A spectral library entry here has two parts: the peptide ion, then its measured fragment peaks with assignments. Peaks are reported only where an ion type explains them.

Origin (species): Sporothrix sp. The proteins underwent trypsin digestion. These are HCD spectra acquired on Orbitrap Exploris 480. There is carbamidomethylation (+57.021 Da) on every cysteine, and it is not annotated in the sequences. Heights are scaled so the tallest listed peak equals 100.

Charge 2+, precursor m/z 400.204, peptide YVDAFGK
120.081 -> I=22.6 <immonium F>; 129.102 -> I=37.4 <y1-H2O>; 130.087 -> I=10.6 <y1-NH3>;
136.076 -> I=100.0 <immonium Y>; 147.113 -> I=13.5 <y1>; 204.135 -> I=20.0 <y2>;
235.144 -> I=26.0 <a2>; 286.143 -> I=5.7 <VDA internal>; 351.203 -> I=13.3 <y3>;
422.242 -> I=7.4 <y4>; 537.268 -> I=17.9 <y5>; 636.339 -> I=9.2 <y6>
Match confidence: confident, 99%

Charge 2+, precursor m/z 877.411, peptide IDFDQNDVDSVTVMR
120.081 -> I=100.0 <immonium F>; 175.119 -> I=60.4 <y1>; 201.123 -> I=27.6 <a2>;
229.120 -> I=31.8 <b2>; 330.129 -> I=48.9 <DVD internal>; 506.278 -> I=23.2 <y4>;
692.385 -> I=32.7 <y6>; 807.400 -> I=41.4 <y7>; 1021.502 -> I=26.9 <y9>;
1135.546 -> I=42.9 <y10>
Match confidence: confident, 99%

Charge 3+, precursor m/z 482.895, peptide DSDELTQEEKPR
175.071 -> I=100.0 <a2>; 175.119 -> I=53.6 <y1>; 185.056 -> I=30.4 <b2-H2O>;
203.067 -> I=40.2 <b2>; 272.173 -> I=69.2 <y2>; 385.200 -> I=29.2 <y6-NH3²⁺>;
444.234 -> I=53.2 <y7²⁺>; 500.775 -> I=37.3 <y8²⁺>; 529.309 -> I=33.9 <y4>;
565.291 -> I=53.9 <y9²⁺>; 658.345 -> I=91.3 <y5>; 786.411 -> I=43.2 <y6>;
887.465 -> I=41.2 <y7>
Match confidence: confident, 99%